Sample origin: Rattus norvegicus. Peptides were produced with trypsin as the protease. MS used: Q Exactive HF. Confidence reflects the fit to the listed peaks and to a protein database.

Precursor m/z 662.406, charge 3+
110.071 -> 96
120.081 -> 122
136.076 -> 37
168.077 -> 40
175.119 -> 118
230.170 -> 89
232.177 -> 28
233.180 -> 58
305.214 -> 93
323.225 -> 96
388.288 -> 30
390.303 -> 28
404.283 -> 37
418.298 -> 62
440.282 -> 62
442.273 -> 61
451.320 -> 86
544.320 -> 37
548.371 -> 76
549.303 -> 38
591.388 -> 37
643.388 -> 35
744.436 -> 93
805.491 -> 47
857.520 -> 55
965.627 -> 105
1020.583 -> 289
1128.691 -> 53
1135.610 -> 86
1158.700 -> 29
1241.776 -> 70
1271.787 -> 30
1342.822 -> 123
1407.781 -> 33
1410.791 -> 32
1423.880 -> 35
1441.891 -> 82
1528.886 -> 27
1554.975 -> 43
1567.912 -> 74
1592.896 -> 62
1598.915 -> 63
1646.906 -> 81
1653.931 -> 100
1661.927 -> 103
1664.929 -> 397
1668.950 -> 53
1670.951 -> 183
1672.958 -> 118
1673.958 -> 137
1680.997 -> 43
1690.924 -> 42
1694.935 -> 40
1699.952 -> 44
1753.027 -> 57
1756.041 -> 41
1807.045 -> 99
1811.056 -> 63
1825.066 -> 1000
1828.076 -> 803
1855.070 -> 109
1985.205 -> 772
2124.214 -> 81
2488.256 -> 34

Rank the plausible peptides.
[+304.2071]-LK[+304.2071]DYLTVLQQR [confident, 99%]

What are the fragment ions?
136.076,imm. Y
175.119,y1
305.214,intact tag
390.303,a1
418.298,b1
544.320,y4
643.388,y5
744.436,y6
857.520,y7
965.627,b3
1020.583,y8
1128.691,b4
1135.610,y9
1241.776,b5
1342.822,b6
1423.880,b7-H2O
1441.891,b7
1554.975,b8
1567.912,y10
1985.205,parent